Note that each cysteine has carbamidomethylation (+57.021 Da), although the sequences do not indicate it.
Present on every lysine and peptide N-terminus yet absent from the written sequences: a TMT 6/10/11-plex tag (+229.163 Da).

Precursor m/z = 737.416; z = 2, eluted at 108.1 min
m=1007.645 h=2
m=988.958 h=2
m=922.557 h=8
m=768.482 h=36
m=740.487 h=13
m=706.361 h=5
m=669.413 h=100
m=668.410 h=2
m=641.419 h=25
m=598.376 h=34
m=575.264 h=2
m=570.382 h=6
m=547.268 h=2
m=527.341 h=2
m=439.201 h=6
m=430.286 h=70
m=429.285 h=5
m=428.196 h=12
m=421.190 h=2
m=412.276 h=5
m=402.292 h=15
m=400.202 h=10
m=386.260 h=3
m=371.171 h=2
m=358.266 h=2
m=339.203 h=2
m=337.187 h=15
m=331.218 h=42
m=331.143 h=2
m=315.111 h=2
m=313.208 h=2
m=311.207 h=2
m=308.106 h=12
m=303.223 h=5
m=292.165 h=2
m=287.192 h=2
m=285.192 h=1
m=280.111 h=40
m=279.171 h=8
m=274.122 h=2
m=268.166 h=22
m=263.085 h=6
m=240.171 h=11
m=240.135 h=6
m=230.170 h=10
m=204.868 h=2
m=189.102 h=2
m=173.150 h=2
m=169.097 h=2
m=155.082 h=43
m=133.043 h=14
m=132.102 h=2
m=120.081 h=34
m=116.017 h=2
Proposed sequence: TVPAAVPGICFL
Confidence in the match: almost certain
PTMs: only the fixed ones | Molecular formula: C66[13C]4H113N14[15N]O17S | Monoisotopic mass: 1472.8264 Da | Matched intensity: 88% | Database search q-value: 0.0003 | Protein match: Fructose-bisphosphate aldolase B (aldob, Q8JH71) | Protein positions: 260-271 | Neutral mass: 1472.817 Da
What each peak is: [(669.413, "b5"), (430.286, "b2"), (155.082, "int PG"), (331.218, "b1"), (280.111, "int CF-28"), (768.482, "b6"), (120.081, "imm(F)"), (598.376, "b4"), (641.419, "a5"), (268.166, "int VPA"), (402.292, "a2"), (133.043, "imm(C(cam))"), (740.487, "a6"), (308.106, "int CF"), (428.196, "int PGIC"), (230.170, "tag ion"), (279.171, "y2"), (922.557, "b8"), (570.382, "a4"), (240.135, "int PAA"), (439.201, "y3"), (303.223, "a1"), (706.361, "y6"), (412.276, "b2-18"), (575.264, "int PGICF"), (274.122, "int IC"), (339.203, "int VPAA"), (421.190, "y3-18"), (132.102, "y1"), (527.341, "b3"), (169.097, "int PA"), (331.143, "int GIC")]

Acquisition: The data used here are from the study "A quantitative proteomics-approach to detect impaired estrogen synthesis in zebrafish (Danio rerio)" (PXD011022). Organism of origin: Danio rerio. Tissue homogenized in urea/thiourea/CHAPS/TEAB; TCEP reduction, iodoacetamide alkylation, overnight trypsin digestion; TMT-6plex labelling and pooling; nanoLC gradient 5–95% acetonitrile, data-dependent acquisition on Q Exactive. Digestion protease: trypsin. Spectra from Q Exactive.